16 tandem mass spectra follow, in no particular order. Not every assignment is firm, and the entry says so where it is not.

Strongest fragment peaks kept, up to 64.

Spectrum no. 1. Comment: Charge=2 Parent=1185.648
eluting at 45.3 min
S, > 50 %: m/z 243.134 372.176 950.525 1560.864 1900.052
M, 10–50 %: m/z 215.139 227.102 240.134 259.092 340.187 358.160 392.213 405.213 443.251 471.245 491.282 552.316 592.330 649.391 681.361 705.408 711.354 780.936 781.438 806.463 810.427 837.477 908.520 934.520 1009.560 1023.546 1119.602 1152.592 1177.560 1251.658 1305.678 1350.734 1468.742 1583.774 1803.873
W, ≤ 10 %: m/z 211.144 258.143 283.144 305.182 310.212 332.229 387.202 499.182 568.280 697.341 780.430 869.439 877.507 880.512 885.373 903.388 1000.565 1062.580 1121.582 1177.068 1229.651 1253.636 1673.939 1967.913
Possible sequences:
1) IEEVPELPLVVEDKVEGYK(cam)K, favoured
Marked peaks: y13 1560.864, b3 372.176, y16 1900.052, b2 243.134, y16++ 950.525, int. PEL 340.187, int. PE 227.102, y13++ isotope 781.438, y10 1251.658, y13++ 780.936, y7 908.520, b4 471.245, y9 1152.592, a2 215.139, y8 1023.546, y11 1350.734, int. PELPLV 649.391, a4 443.251, b7 810.427, y5 681.361, y14++ 837.477, y4 552.316, int. EE 259.092, int. EEV 358.160, b6 697.341, y14 1673.939, y6 780.430, int. PLV 310.212, int. LP 211.144, y2 332.229

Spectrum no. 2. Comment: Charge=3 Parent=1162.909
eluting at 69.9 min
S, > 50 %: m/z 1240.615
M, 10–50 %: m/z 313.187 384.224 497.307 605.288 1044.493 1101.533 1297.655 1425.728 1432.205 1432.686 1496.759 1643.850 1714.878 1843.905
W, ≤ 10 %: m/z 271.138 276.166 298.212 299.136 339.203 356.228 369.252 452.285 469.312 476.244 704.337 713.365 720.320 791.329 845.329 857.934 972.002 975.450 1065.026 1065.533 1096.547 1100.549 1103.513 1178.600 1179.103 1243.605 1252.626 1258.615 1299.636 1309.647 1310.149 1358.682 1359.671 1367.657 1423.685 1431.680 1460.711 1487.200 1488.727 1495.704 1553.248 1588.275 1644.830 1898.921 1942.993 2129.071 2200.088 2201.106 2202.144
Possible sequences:
1) LAQALQEDDFGVAWVEAFAK(cam)PVPQVDEAETR, favoured
Marked peaks: y11 1240.615, y9 1044.493, b3 313.187, b4 384.224, y13 1496.759, y5 605.288, y12 1425.728, b17 1843.905, y29+++ 1101.533, b5 497.307, y15 1714.878, y14 1643.850, y26-NH3++ 1487.200, y21++ isotope 1179.103, int. AQA 271.138, y17 1942.993, y22-NH3++ 1243.605, y25++ 1431.680, y2 276.166, b13 1358.682, a5 469.312, y19++ 1100.549, y18 2129.071, y26++ 1495.704, y4 476.244, y6 720.320, a4 356.228, y23++ isotope 1310.149, y12++ 713.365, y17++ 972.002, y21++ 1178.600, y15++ 857.934, y18++ 1065.026, y19 2200.088, y23++ 1309.647

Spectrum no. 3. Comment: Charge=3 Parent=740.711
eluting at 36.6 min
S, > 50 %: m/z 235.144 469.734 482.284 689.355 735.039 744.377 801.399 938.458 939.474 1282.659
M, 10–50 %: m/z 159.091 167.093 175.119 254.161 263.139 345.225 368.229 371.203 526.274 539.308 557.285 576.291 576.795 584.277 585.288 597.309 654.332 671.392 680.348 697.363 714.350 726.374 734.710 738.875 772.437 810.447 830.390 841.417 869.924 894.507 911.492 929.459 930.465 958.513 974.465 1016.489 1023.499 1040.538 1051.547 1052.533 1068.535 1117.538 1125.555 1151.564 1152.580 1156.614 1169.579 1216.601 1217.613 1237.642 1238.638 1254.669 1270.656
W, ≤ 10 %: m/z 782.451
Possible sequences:
1) RPENSLLEETLH(cam)FDHAVR, favoured
Marked peaks: y7 938.458, y6 744.377, y7++ 469.734, y4 482.284, b11 1282.659, p-NH3+++ 735.039, y1 175.119, b6 697.363, b7 810.447, a11 1254.669, p-H2O+++ 734.710, b10 1169.579, b9 1068.535, b14++ 869.924, y9 1152.580, y9++ 576.795, y8 1051.547, y5 597.309, b5 584.277, b10-H2O 1151.564, b17++ 1023.499, b15-H2O++ 929.459, y8++ 526.274, b12++ 738.875, b10++ 585.288, a9 1040.538, b10-H2O++ 576.291, y6-H2O 726.374, y3 345.225, b2 254.161, a7 782.451

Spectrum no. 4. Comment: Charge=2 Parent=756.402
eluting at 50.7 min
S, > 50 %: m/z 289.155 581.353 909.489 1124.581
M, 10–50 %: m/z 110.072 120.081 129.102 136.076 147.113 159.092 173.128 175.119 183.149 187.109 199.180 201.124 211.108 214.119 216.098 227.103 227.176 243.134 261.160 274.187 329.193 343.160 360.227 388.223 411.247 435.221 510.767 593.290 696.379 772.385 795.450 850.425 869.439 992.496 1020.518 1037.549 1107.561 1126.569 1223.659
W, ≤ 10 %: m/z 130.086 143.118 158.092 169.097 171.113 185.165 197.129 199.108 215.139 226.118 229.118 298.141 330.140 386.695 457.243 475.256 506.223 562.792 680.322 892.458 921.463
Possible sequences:
1) (fo)-FLVSQNVDGLHVR, probable
PTMs: formylation on the N-terminus; Share of listed intensity explained: 64%; Backbone bonds with an ion: 10 of 12; Protein: NAD-dependent protein deacylase sirtuin-6 (SIRT6, Q8N6T7); Protein positions: 109-121
Marked peaks: b2 289.155, y10 1124.581, y5 581.353, y8 909.489, immonium F 120.081, y6 696.379, y1 175.119, immonium H 110.072, b3 388.223, y9 1037.549, y7 795.450, y10-NH3 1107.561, a2 261.160, y3 411.247, y11 1223.659, int. VS 187.109, y2 274.187, int. SQ 216.098, y9-NH3++ 510.767, a3 360.227, y9-NH3 1020.518, int. NV 214.119, int. VS-H2O 169.097, b4 475.256, int. SQN 330.140, int. GL-CO 143.118, y8-NH3 892.458, int. GL 171.113, y10++ 562.792, b4-H2O 457.243, y1-NH3 158.092

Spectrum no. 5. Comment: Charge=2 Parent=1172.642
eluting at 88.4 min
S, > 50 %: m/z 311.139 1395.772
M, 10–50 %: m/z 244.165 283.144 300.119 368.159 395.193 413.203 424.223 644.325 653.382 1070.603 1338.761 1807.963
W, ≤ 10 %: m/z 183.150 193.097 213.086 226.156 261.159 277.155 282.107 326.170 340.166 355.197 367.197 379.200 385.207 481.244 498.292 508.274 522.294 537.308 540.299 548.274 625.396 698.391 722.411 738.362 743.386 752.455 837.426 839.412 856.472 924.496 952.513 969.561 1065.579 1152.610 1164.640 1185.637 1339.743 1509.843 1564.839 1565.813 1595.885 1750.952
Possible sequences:
1) YFILPDSLPLDTLLVD(cam)VEPK, favoured
2) YFILPDSLPLDTLLVDVE(cam)PK, outside chance
Marked peaks (first sequence): b2 311.139, y12 1395.772, b3 424.223, a2 283.144, y16 1807.963, int. PDS 300.119, y5 644.325, y2 244.165, int. PLDTLL 653.382, y9 1070.603, int. LPDS 413.203, int. LVD(cam) 385.207, y10 1185.637, int. LPD 326.170, int. PDS-H2O 282.107, y6 743.386, y7 856.472, y14 1595.885, int. PD 213.086, int. PLDTL 540.299, y17-NH3++ 952.513, b4 537.308, y8 969.561, int. FI 261.159, y3-H2O 355.197, int. LLVD(cam) 498.292, y12++ 698.391, y2-H2O 226.156

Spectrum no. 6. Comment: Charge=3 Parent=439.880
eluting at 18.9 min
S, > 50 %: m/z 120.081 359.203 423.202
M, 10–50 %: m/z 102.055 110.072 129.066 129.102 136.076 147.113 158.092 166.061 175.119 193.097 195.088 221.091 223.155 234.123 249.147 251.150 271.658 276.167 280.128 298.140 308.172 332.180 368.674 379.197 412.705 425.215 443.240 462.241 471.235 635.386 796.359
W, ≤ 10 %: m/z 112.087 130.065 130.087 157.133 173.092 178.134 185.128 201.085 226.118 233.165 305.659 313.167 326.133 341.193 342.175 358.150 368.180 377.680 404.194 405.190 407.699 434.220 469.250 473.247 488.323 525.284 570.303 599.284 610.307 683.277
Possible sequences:
1) IHGYVD(-h2o)EVM(ox)TR, favoured
2) IHGYVDE(-h2o)VM(ox)TR, outside chance
Protein: NAD-dependent protein deacylase sirtuin-6 (SIRT6, Q8N6T7); Protein positions: 254-264
Marked peaks (first sequence): y3-CH4SO 359.203, y3 423.202, b2 251.150, immonium H 110.072, y1 175.119, y2 276.167, b3 308.172, b4 471.235, immonium Y 136.076, immonium E 102.055, a4 443.240, y1-NH3 158.092, b7 796.359, a2 223.155, int. HGY 358.150, y3-H2O 405.190, b5 570.303, immonium R-NH3 112.087, int. VD(-h2o)E 326.133

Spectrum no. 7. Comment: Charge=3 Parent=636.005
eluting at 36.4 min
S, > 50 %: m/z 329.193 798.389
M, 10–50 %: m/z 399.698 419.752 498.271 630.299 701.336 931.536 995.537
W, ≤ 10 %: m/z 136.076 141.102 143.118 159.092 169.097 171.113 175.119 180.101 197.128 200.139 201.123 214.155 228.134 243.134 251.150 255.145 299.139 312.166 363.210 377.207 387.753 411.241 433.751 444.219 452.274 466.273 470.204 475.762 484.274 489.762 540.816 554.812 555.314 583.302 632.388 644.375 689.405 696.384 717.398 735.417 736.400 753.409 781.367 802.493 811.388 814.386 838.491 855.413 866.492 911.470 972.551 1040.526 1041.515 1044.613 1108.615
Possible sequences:
1) (cam)-LM(ox)KHLGLEIPAWDGPR, favoured
2) (cam)-LMKH(ox)LGLEIPAWDGPR, outside chance
Marked peaks (first sequence): y7 798.389, y3 329.193, b8++ 498.271, y5 630.299, y6 701.336, y7++ 399.698, b8 995.537, b8-CH4SO 931.536, b6++ 377.207, b7++ 433.751, int. PA 169.097, y1 175.119, int. PA-CO 141.102, y4 444.219, y8 911.470, b7 866.492, a1 143.118, immonium W 159.092, b6 753.409, int. PAWD 470.204, b5 696.384, y7-NH3 781.367, b9 1108.615, b4 583.302, b7-CH4SO 802.493, b9-CH4SO 1044.613, b5-CH4SO 632.388, b6-CH4SO 689.405, b1 171.113, int. LE 243.134, y3-NH3 312.166, b9++ 554.812, int. HL 251.150, a7 838.491, b8-NH3++ 489.762, y2-NH3 255.145

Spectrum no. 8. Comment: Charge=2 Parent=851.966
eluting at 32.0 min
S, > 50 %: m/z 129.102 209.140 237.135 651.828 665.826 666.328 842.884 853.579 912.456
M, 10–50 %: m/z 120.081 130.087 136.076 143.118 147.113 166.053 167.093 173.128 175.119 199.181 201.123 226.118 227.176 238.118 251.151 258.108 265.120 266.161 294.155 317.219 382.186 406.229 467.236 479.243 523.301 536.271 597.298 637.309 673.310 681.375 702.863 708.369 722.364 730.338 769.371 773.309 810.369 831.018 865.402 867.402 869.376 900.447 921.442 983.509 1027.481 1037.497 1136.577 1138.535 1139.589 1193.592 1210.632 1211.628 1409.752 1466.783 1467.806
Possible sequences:
1) HVYC(cam)LH(cam)VINHILK, uncertain
2) HVYC(cam)LHVINH(cam)ILK, outside chance
Marked peaks (first sequence): a2 209.140, b2 237.135, b10++ isotope 666.328, b10++ 665.826, y1-H2O 129.102, b5 673.310, b9 1193.592, y11 1466.783, b3-H2O 382.186, b9++ 597.298, b11++ 722.364, y1 147.113, immonium Y 136.076, y1-NH3 130.087, b6 867.402

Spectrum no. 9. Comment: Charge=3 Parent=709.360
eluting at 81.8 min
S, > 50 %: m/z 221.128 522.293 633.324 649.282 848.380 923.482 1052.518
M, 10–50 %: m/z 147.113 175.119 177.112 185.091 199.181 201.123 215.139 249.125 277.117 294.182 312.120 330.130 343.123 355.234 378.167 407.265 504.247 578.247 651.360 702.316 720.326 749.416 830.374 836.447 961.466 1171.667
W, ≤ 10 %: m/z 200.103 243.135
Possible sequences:
1) TFEEAAAQLLESSVQN(deam)LFK, secure
PTMs: deamidation on N16; Share of listed intensity explained: 88%; Backbone bonds with an ion: 15 of 18; Protein: General transcription factor 3C polypeptide 4 (GTF3C4, Q9UKN8); Protein positions: 517-535
Marked peaks: a2 221.128, y8 923.482, y9 1052.518, y4 522.293, b8 848.380, b6 649.282, y5-NH3 633.324, y3 407.265, b7 720.326, y6 749.416, b2 249.125, y7 836.447, b9 961.466, y2 294.182, int. FE 277.117, b7-H2O 702.316, int. LE-CO 215.139, b8-H2O 830.374, b5 578.247, y1 147.113, int. EEA 330.130, b3 378.167, int. QN(deam)LF 504.247, int. QLL 355.234, int. EEA-H2O 312.120, int. LE 243.135, int. AQ 200.103

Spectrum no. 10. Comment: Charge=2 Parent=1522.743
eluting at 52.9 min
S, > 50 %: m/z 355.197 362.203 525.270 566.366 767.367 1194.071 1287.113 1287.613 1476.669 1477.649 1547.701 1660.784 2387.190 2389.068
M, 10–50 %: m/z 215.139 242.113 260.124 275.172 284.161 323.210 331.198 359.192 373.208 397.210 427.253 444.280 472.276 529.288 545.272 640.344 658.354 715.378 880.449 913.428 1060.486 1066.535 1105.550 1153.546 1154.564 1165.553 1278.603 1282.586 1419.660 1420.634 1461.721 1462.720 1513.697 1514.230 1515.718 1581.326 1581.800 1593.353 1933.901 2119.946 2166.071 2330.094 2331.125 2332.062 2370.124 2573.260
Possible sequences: not identified

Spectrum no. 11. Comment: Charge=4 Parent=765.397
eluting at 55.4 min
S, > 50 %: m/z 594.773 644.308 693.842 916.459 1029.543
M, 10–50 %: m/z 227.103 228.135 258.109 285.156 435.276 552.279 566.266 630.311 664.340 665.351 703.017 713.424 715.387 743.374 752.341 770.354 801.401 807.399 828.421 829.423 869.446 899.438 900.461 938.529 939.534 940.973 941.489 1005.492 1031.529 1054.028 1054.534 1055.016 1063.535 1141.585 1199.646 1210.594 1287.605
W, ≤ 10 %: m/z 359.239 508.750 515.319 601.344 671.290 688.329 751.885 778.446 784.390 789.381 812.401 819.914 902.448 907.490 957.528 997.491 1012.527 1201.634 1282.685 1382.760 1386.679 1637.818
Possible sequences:
1) HVDAH(cam)ATLNDGVVVQVM(ox)GLLSNNNQALR, outside chance
2) H(cam)VDAHATLNDGVVVQVM(ox)GLLSNNNQALR, outside chance
3) HVD(cam)AHATLNDGVVVQVM(ox)GLLSNNNQALR, outside chance
4) (cam)-HVDAHATLNDGVVVQVM(ox)GLLSNNNQALR, outside chance
Marked peaks (first sequence): b12++ 644.308, y8 916.459, b13++ 693.842, b11++ 594.773, y9 1029.543, y7 829.423, y11 1199.646, y15-NH3++ 828.421, b20-NH3++ 1063.535, b14++ 743.374, y26+++ 941.489, b15++ 807.399, y6 715.387, y8-NH3 899.438, b12 1287.605, b10++ 566.266, int. LN 228.135, y12-CH4SO 1282.685, y5 601.344, b8 902.448, b9++ 508.750, b13 1386.679, y9-NH3 1012.527, y3 359.239, y7-NH3 812.401

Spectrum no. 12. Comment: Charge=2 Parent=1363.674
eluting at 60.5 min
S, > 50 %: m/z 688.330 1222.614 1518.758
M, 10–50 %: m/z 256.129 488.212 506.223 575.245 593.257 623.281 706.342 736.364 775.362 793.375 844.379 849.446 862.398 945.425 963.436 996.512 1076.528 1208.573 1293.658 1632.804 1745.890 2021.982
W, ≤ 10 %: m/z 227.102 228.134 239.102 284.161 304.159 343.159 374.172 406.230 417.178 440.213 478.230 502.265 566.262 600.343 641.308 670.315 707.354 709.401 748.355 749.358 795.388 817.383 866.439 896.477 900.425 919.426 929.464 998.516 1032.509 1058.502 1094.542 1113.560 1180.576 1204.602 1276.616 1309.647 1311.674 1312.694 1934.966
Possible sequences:
1) (cam)-TPSYSISSTLNPQAPEFILGC(cam)TASK, favoured
Marked peaks: y14 1518.758, y11 1222.614, b6-H2O 688.330, b5-H2O 575.245, b5 593.257, y6 623.281, y7 736.364, y12 1293.658, b9-H2O 963.436, b7 793.375, y15 1632.804, b4-H2O 488.212, b4 506.223, b10-H2O 1076.528, b8-H2O 862.398, b6 706.342, b7-H2O 775.362, y8 849.446, b2 256.129, y9 996.512, b11 1208.573, y16 1745.890, b3 343.159, y5 566.262, y4 406.230, int. PEF 374.172, a2 228.134, b10 1094.542, y11-H2O 1204.602, y12-NH3 1276.616, int. PEFIL 600.343, int. PE 227.102, int. PQAPEF 670.315, a4 478.230

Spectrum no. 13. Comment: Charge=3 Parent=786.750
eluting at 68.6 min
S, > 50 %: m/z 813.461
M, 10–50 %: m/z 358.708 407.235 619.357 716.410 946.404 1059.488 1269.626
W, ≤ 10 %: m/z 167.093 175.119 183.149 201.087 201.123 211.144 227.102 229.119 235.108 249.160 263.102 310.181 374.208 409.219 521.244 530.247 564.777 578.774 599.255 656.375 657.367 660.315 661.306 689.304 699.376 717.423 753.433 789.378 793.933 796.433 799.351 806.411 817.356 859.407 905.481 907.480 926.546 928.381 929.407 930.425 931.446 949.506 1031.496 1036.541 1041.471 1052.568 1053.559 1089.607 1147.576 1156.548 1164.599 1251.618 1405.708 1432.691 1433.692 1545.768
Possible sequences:
1) EAFFH(cam)QELPLYIPPPIFSR, uncertain
2) (cam)-EAFFHQELPLYIPPPIFSR, outside chance
Marked peaks (first sequence): y7 813.461, b8 1059.488, y6 716.410, y5 619.357, y6++ 358.708, y7++ 407.235, b7 946.404, b10 1269.626, int. LP-CO 183.149, b9++ 578.774, int. LP 211.144, y8 926.546, b6 817.356, y7-NH3 796.433, b5 689.304, b8-H2O 1041.471, b11 isotope 1433.692, b11 1432.691, y9 1089.607, int. FS 235.108, y5++ 310.181, int. PLY 374.208, y1 175.119, a8 1031.496, y6-NH3 699.376, a5 661.306, b9 1156.548, b6-H2O 799.351, b8++ 530.247, b12 1545.768, y3 409.219, b8-H2O++ 521.244, int. FH(cam)QE 599.255, b10-H2O 1251.618, b2 201.087

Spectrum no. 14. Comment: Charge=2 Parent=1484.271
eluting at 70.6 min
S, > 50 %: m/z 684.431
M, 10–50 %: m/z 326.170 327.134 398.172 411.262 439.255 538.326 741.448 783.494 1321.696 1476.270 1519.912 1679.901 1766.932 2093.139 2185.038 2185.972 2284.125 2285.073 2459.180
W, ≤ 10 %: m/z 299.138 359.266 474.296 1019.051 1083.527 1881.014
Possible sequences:
1) YYALC(cam)GFGGVLSC(cam)GLTH(cam)TAVVPLDLVK, outside chance
Marked peaks: y6 684.431, b3 398.172, b21 2284.125, int. PLDL 439.255, int. PLD 326.170, int. PLDLV 538.326, y7 783.494, b20 2185.038, y20 2093.139, y16 1766.932, b2 327.134, y14 1519.912, y15 1679.901, y3 359.266, a2 299.138, y4 474.296

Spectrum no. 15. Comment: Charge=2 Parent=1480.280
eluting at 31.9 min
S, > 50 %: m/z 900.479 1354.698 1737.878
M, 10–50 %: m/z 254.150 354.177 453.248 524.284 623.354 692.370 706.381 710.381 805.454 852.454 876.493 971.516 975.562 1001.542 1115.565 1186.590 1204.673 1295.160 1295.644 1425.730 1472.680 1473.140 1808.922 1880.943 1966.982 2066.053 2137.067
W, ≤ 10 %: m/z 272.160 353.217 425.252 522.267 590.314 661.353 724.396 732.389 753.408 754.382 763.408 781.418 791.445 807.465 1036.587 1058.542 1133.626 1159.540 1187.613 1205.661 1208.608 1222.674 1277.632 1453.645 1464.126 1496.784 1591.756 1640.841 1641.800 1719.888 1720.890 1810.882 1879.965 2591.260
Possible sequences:
1) LASVPAGGAVAVSAAPGSAAPAAGSAPAAAEEK(cam)K, outside chance
2) LASVPAGGAVAVSAAPGSAAPAAGSAPAAAE(cam)EKK, outside chance
3) LASVPAGGAVAVSAAPGSAAPAAGSAPAAAEE(cam)KK, outside chance
Marked peaks (first sequence): y19 1737.878, y14 1354.698, y8 900.479, y22 1966.982, int. PAGGAV 453.248, y30++ 1295.160, y20 1808.922, y15 1425.730, y11 1115.565, y12 1186.590, y23 2066.053, int. PAGGA 354.177, b12-H2O 975.562, b10-H2O 805.454, y24 2137.067, b3-H2O 254.150, y9 971.516, b11-H2O 876.493, b15-H2O 1204.673, b9-H2O 706.381, y21 1879.965, y10 1058.542, y5 661.353, y19-H2O isotope 1720.890, b4-H2O 353.217, y16 1496.784, b14-H2O 1133.626, b9 724.396, y6 732.389, y18 1640.841, b15 1222.674, y19-H2O 1719.888, y4 590.314, b3 272.160

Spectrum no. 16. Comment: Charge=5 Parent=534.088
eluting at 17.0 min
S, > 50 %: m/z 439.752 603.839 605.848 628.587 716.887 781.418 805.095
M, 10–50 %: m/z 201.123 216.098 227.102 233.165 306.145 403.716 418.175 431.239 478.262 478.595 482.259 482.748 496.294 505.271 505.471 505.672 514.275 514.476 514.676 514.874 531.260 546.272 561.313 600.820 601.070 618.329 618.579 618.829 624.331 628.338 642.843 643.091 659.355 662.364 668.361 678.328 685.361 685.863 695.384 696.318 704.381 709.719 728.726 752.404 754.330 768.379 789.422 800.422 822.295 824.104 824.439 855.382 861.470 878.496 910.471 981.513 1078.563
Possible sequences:
1) (cam)-VPASQPRPESKPESQIPPQRPQR, outside chance
Marked peaks: y12++ 716.887, y10++ 603.839, y20+++ 781.418, y21+++ 805.095, y7++ 439.752, y11-H2O++ 659.355, y7-NH3 861.470, y12+++ isotope 478.595, y18+++ 709.719, y12+++ 478.262, y11++ 668.361, int. PRPESK 695.384, y7 878.496, y7-NH3++ 431.239, y8++ 496.294, y19+++ 752.404, int. PPQRPQ 704.381

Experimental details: In terms of species, the sample is from Homo sapiens. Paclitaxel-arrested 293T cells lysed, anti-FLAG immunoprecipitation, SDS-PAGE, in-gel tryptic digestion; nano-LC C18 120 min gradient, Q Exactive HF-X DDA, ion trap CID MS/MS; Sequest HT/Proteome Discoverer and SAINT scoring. The sample: strain: HEK293T; material: cells; treatment: paclitaxel (mitotic arrest); time: mitosis; medium: DMEM with 10% fetal bovine serum; extract: anti-FLAG immunoprecipitation, in-gel digest. Enzymatic digestion was performed using trypsin. Fragmentation | HCD.